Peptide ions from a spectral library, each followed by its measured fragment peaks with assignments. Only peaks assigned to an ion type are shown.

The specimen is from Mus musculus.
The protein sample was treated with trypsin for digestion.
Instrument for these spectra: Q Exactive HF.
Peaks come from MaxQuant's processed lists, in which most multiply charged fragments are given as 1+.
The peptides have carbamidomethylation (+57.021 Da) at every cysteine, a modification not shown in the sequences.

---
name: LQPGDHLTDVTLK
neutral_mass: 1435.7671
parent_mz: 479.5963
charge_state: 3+
productMz: [129.102,110.071,147.112,130.086,225.122,242.150,598.319,676.381,260.196,460.312,463.767,789.463]
rel: [100,97,97,72,60,51,50,50,39,30,27,23]
assignment: ["y1-H2O","immonium H","y1","y1-NH3","b2-NH3","b2","y11(2+)","y6","y2","y4","y8(2+)","y7"]
Probability correct: 99%